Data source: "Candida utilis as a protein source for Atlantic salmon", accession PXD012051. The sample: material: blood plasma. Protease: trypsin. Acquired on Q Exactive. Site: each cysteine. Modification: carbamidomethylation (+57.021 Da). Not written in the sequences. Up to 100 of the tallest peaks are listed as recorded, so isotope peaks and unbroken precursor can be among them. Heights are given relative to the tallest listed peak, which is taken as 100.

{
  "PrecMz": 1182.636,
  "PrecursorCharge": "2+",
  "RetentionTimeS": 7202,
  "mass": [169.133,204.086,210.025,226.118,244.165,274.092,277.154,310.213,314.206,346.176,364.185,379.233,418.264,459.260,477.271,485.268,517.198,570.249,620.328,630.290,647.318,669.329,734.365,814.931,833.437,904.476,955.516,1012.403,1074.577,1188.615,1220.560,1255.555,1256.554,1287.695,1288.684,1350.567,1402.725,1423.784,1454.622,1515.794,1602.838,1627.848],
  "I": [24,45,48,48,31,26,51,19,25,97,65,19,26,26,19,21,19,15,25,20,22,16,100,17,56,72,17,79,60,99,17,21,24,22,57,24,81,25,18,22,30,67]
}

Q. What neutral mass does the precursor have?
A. 2363.257 Da, the result of (m/z minus 1.00728) times 2.

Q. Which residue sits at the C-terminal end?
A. Lysine (K)

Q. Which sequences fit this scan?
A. IYSLLTASLDVNGLAVNSDATVK (0.99)

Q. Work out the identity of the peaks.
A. 418.26 = y4, 620.33 = y6, 734.37 = y7, 833.44 = y8, 904.48 = y9, 1074.58 = y11, 1188.62 = y12, 1287.70 = y13, 1402.73 = y14, 1515.79 = y15, 1602.84 = y16, 277.15 = b2, 364.19 = b3, 477.27 = b4, 346.18 = b3-H2O, 459.26 = b4-H2O, 314.21 = internal SLL

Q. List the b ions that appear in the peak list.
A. b2, b3 and b4.

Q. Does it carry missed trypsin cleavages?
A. Missed cleavages: none.